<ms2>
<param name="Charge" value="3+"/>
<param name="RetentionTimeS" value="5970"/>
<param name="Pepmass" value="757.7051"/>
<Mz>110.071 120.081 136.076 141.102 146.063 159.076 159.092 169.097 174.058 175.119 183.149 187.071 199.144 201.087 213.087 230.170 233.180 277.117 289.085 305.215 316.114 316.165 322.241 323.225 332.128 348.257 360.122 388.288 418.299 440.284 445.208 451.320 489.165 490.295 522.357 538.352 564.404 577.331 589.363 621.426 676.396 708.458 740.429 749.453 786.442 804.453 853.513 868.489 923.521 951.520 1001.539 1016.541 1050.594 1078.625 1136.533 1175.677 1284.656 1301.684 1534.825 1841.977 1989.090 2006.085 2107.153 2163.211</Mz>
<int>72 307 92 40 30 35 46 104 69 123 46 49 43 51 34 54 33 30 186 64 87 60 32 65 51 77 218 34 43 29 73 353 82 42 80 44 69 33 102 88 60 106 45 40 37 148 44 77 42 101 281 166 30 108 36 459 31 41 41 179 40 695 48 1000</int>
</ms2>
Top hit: [+42.0106]-MDAEYPAFEPPLC[+57.0215]SGLK[+304.2071]
Est. probability: 99%
Elemental formula: C96[13C]7H156N20[15N]2O31S2
Matched intensity: 37%
Cleavages seen: 11 of 16
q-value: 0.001
From protein: Transmembrane protein 181 (Tmem181, A0ABK0LKI7)
Position in protein: 1-17
Measured neutral mass: 2270.093 Da
Order taken from the database: Y5-E9, P11-L12
Peak labels: y1 at 451.320, y2 at 564.404, y3 at 621.426, y4 at 708.458, y5 at 868.489, y7 at 1078.625, y8 at 1175.677, b1 at 174.058, b2 at 289.085, b3 at 360.122, b4 at 489.165, a1 at 146.063, a3 at 332.128, int. DAE at 316.114, int. PAF at 316.165, int. PAFE at 445.208, immonium F at 120.081, immonium Y at 136.076, cleaved tag at 305.215

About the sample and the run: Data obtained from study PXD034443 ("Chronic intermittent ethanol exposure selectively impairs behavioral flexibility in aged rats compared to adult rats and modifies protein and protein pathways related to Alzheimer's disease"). Organism: Rattus norvegicus. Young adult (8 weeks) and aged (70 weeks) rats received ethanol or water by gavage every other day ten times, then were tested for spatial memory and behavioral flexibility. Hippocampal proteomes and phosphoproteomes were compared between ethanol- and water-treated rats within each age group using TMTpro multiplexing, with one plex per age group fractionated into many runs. Hippocampus homogenized in 8 M urea/HEPES by sonication, reduced with TCEP, alkylated with iodoacetamide, trypsin digested; TMTpro labelled, fractionated, phosphopeptides enriched for phospho runs; analysed on Q Exactive HF. The sample: material: hippocampus; time: aged (70 weeks old at start); tmt mix: ethanol gavage and water gavage rats; fraction: 19. Enzyme: trypsin. Tandem mass spectra were obtained on Q Exactive HF.